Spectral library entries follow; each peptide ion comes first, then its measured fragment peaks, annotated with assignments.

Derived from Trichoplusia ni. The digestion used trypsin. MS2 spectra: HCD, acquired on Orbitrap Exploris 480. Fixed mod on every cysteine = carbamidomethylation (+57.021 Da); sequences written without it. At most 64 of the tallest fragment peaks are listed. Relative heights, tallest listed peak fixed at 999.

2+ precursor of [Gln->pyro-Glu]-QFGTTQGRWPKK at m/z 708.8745
120.082 | 135 [imm F]
122.072 | 134
129.103 | 876 [y1-18]
130.066 | 149
130.087 | 524 [y1-17]
131.082 | 453 [int(GT-28)]
147.114 | 793 [y1]
159.078 | 113 [int(GT)]
159.093 | 257 [imm W]
185.093 | 88
219.118 | 137
226.156 | 795 [int(PK)]
230.115 | 110 [int(TQ)]
231.114 | 267 [a2]
259.109 | 259 [b2]
275.210 | 110 [y2]
288.137 | 89 [a3]
316.131 | 84 [b3]
372.263 | 471 [y3]
379.138 | 162
389.188 | 131 [a4]
399.167 | 315 [b4-18]
417.180 | 343 [b4]
427.739 | 83
450.264 | 139 [y7^2]
482.207 | 356
500.216 | 561 [b5-18]
500.791 | 296 [y8^2]
503.254 | 87
518.229 | 83 [b5]
551.315 | 149 [y9^2]
558.344 | 117 [y4]
568.338 | 93 [int(RWPK)]
579.828 | 190 [y10^2]
625.363 | 452
627.816 | 88
635.828 | 96 [b11^2]
643.373 | 102
644.828 | 486
690.869 | 145
691.362 | 121
696.325 | 122
699.875 | 372 [precursor-18^2]
700.368 | 624 [precursor-17^2]
747.382 | 104
753.417 | 421
754.436 | 188 [y6-17]
771.470 | 813 [y6]
854.467 | 335
859.411 | 848 [b8]
881.521 | 97
882.505 | 178 [y7-17]
899.527 | 662 [y7]
906.466 | 162
983.557 | 91 [y8-17]
1000.580 | 594 [y8]
1012.546 | 108
1017.499 | 639 [a9]
1045.492 | 999 [b9]
1124.596 | 110
1152.577 | 118
1159.576 | 273
1270.644 | 731 [b11]
1288.655 | 166
Probability correct: 99%

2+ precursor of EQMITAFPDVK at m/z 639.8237
120.082 | 257 [imm F]
129.067 | 418
129.103 | 280 [y1-18]
130.087 | 72 [y1-17]
131.263 | 59
133.044 | 119
136.077 | 123
147.078 | 267
147.114 | 142 [y1]
155.507 | 60
172.697 | 62
173.093 | 82 [int(TA)]
175.120 | 185
203.123 | 64
212.105 | 70
213.089 | 172 [int(PD)]
215.141 | 130 [int(IT)]
217.138 | 194 [int(MI-28)]
233.166 | 103
240.100 | 764 [b2-18]
241.084 | 106 [b2-17]
245.134 | 69 [int(MI)]
246.183 | 519 [y2]
258.110 | 600 [b2]
282.949 | 73
289.164 | 78
295.143 | 121
312.158 | 158 [int(PDV)]
328.174 | 73
343.145 | 62
354.114 | 84
359.180 | 59
360.157 | 78 [int(FPD)]
371.141 | 437 [b3-18]
389.152 | 142 [b3]
399.212 | 62
417.217 | 86 [int(MITA)]
439.214 | 93
458.263 | 999 [y4]
489.020 | 63
514.302 | 79
573.326 | 71
587.786 | 70
605.334 | 356 [y5]
631.317 | 77 [precursor-17^2]
649.534 | 63
676.372 | 262 [y6]
693.323 | 72
695.319 | 76
777.420 | 817 [y7]
779.450 | 102
822.379 | 69
823.381 | 70
824.367 | 126
890.499 | 363 [y8]
1013.848 | 59
1021.545 | 251 [y9]
1174.959 | 84
Probability correct: 99%

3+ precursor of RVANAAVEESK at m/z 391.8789
129.103 | 553 [y1-18]
130.087 | 143 [y1-17]
136.076 | 64
143.119 | 134
147.114 | 273 [y1]
164.993 | 63
167.519 | 63
175.120 | 737
183.115 | 114
201.125 | 103 [int(VE-28)]
216.098 | 69
228.135 | 64
229.120 | 130 [int(VE)]
234.146 | 535 [y2]
256.179 | 101 [b2]
290.148 | 103
314.195 | 203
326.682 | 62
327.216 | 222 [b3]
334.701 | 70
339.170 | 145
345.180 | 307 [y3-18]
349.192 | 92
360.713 | 106
361.152 | 77
363.189 | 213 [y3]
369.227 | 148
369.660 | 93
374.710 | 74
375.213 | 80
382.671 | 76
383.225 | 96
413.264 | 84 [a4]
427.281 | 217
441.259 | 999 [b4]
474.221 | 296 [y4-18]
484.302 | 554 [a5]
492.233 | 556 [y4]
495.271 | 110 [b5-17]
512.297 | 933 [b5]
538.313 | 154
553.324 | 81
555.338 | 249 [a6]
565.323 | 87 [b6-18]
566.310 | 227 [b6-17]
567.329 | 158
581.086 | 72
583.334 | 351 [b6]
591.302 | 622 [y5]
608.356 | 220
610.218 | 155
626.367 | 334
635.332 | 147
652.357 | 176
662.341 | 149 [y6]
669.385 | 72
878.414 | 64
Probability correct: 99%

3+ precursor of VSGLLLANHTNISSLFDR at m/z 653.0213
126.032 | 175
143.119 | 256 [int(GL-28)]
159.114 | 775 [a2]
162.594 | 162
163.935 | 164
171.114 | 356 [int(GL)]
175.121 | 516 [y1]
185.130 | 190 [int(LA)]
187.109 | 653 [b2]
199.182 | 326 [int(LL-28)]
207.640 | 180
226.120 | 699 [b3-18]
227.178 | 333 [int(LL)]
244.132 | 466 [b3]
258.147 | 552 [int(SGL)]
284.200 | 202 [int(GLL)]
324.179 | 183
329.221 | 599
371.232 | 447 [int(SGLL)]
397.281 | 162
414.932 | 205
463.284 | 213
586.300 | 294 [y10-18^2]
595.305 | 401 [y10^2]
637.339 | 244 [y5]
643.820 | 475 [y11-17^2]
679.343 | 385
687.846 | 275 [y12^2]
688.350 | 348 [y12^2 13C]
724.370 | 708 [y6]
735.882 | 207 [y13-17^2]
744.390 | 646 [y13^2]
767.895 | 223
792.926 | 228
800.938 | 402 [y14^2]
824.453 | 328
837.452 | 293 [y7]
877.473 | 259 [y16-17^2]
886.483 | 333
920.989 | 243 [y17-17^2]
924.512 | 495
929.505 | 429 [y17^2]
951.498 | 532 [y8]
963.486 | 195
1034.527 | 292 [y9-18]
1052.544 | 999 [y9]
1189.606 | 488 [y10]
1303.644 | 370 [y11]
1374.691 | 286 [y12]
1492.271 | 184
1876.031 | 225
1911.329 | 346
Probability correct: 99%

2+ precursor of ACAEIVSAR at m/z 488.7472
129.103 | 12
133.044 | 43 [imm C(cam)]
141.067 | 56 [int(SA-18)]
141.103 | 11
143.119 | 12
158.093 | 27 [y1-17]
159.077 | 11 [int(SA)]
161.039 | 14
167.083 | 35
170.029 | 24
175.120 | 140 [y1]
183.114 | 27
187.055 | 18
198.023 | 11
201.088 | 32 [int(AE)]
201.124 | 306
204.081 | 242 [a2]
212.104 | 160
213.162 | 11 [int(IV)]
215.050 | 184
217.083 | 15
229.119 | 68
229.130 | 15 [y2-17]
232.076 | 378 [b2]
243.136 | 19 [int(EI)]
245.078 | 19
246.158 | 31 [y2]
272.174 | 10
298.106 | 15
303.113 | 84 [b3]
314.172 | 50 [int(AEI)]
316.163 | 56 [y3-17]
331.211 | 16
333.190 | 129 [y3]
333.213 | 11
344.148 | 29
361.119 | 73 [int(CAE)]
404.162 | 17 [a4]
413.241 | 16 [int(AEIV)]
415.233 | 27 [y4-17]
418.245 | 36
432.159 | 51 [b4]
432.259 | 265 [y4]
444.226 | 14 [y8-18^2]
453.736 | 13
505.275 | 99
545.344 | 333 [y5]
616.309 | 19
634.320 | 73
656.378 | 45 [y6-18]
674.387 | 431 [y6]
727.416 | 34 [y7-18]
731.341 | 19 [b7]
745.425 | 999 [y7]
749.347 | 279
872.418 | 11
905.457 | 27 [y8]
Probability correct: 99%

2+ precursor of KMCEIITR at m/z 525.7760
129.103 | 787
133.044 | 18 [imm C(cam)]
149.075 | 13
158.094 | 17 [y1-17]
167.119 | 89
175.120 | 138 [y1]
184.146 | 46
195.114 | 12
215.123 | 78
225.107 | 58
242.134 | 23 [b2-18]
243.118 | 39 [b2-17]
244.113 | 15
259.142 | 43 [y2-17]
260.145 | 60 [b2]
262.088 | 12 [int(CE-28)]
276.169 | 62 [y2]
290.082 | 51 [int(CE)]
292.081 | 29 [int(MC)]
311.156 | 14
372.227 | 31 [y3-17]
387.206 | 12 [y6-18^2]
389.253 | 76 [y3]
396.211 | 23 [y6^2]
403.170 | 55 [int(CEI)]
420.175 | 16 [b3]
421.124 | 46 [int(MCE)]
502.338 | 159 [y4]
506.213 | 12
508.753 | 11
516.250 | 14 [int(CEII)]
516.772 | 22 [precursor-18^2]
517.266 | 155 [precursor-17^2]
532.192 | 11 [b4-17]
534.209 | 31 [int(MCEI)]
549.219 | 15 [b4]
613.369 | 13 [y5-18]
631.382 | 208 [y5]
634.313 | 20 [a5]
662.307 | 20 [b5]
697.391 | 19
700.406 | 24
747.391 | 16
773.402 | 19 [y6-18]
774.386 | 29 [y6-17]
791.414 | 999 [y6]
831.439 | 25
878.429 | 11
904.443 | 16 [y7-18]
905.431 | 19 [y7-17]
922.455 | 999 [y7]
932.438 | 67
Probability correct: 99%